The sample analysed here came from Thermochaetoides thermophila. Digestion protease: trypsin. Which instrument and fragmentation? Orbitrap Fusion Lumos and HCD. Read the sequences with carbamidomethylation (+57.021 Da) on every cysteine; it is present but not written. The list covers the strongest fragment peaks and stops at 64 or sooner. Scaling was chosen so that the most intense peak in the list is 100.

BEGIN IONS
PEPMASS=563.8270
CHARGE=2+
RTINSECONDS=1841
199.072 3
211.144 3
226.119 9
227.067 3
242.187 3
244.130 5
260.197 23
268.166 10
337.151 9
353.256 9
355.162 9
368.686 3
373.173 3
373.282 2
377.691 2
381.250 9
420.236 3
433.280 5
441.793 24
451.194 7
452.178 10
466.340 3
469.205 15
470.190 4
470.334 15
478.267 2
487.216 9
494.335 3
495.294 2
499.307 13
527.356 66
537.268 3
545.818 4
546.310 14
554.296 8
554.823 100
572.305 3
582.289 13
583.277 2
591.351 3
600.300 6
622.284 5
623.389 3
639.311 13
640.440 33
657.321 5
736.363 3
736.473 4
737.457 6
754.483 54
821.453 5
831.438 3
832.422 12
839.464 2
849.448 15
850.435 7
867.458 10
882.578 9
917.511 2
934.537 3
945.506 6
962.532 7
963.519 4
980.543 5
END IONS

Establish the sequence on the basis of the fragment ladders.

Precursor at m/z 563.8270 and 2+, hence neutral mass 1125.639 Da.

y ladder from the C-terminus, baseline water + proton = 19.018:
y2 260.197: +241.179 = a gap consistent with K + L/I
y3 373.282: +113.085 = L/I
y4 470.334: +97.052 = P
y5 527.356: +57.022 = G
y6 640.440: +113.084 = L/I
y7 754.483: +114.043 = N
y8 882.578: +128.095 = K
From the last y ion to the whole peptide (MH+): 244.07 = a gap consistent with D + E, or M(+15.99) + P

Start at 1.007 (a proton) and follow the b series from the N-terminus:
b 373.173: +372.166 = tentatively W + W
b 487.216: +114.043 = N
b 600.300: +113.084 = L/I
b 657.321: +57.021 = G
b 867.458: +210.137 = a gap consistent with L/I + P
b 980.543: +113.085 = L/I
From: last b ion; to: whole peptide (MH+ - H2O); difference: 128.09 = K

Reading, N- to C-terminus: {244.07}KNLGPLLK (unresolved stretches are given as masses). Mass does not tell L from I, so L stands for either.

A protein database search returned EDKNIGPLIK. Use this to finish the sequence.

244.07 Da is ED, whose residues add up to 244.070.
Total: 1125.639 Da calculated, 1125.639 Da from the precursor.

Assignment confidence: 99%
Peaks accounted for: 260.197 -> y2+ | 373.282 -> y3+ | 470.334 -> y4+ | 527.356 -> y5+ | 640.440 -> y6+ | 754.483 -> y7+ | 882.578 -> y8+ | 441.793 -> y8++ | 499.307 -> y9++ | 373.173 -> b3+ | 487.216 -> b4+ | 600.300 -> b5+ | 657.321 -> b6+ | 377.691 -> b7++ | 867.458 -> b8+ | 980.543 -> b9+ | 242.187 -> y2-H2O+ | 737.457 -> y7-NH3+ | 433.280 -> y8-NH3++ | 227.067 -> b2-H2O+ | 355.162 -> b3-H2O+ | 469.205 -> b4-H2O+ | 470.190 -> b4-NH3+ | 582.289 -> b5-H2O+ | 583.277 -> b5-NH3+ | 639.311 -> b6-H2O+ | 736.363 -> b7-H2O+ | 368.686 -> b7-H2O++ | 849.448 -> b8-H2O+ | 850.435 -> b8-NH3+ | 962.532 -> b9-H2O+ | 963.519 -> b9-NH3+ | 572.305 -> a5+ | 839.464 -> a8+ | 554.823 -> precursor-H2O++ | 211.144 -> PL internal | 244.130 -> DK internal | 268.166 -> IGP internal | 381.250 -> IGPL internal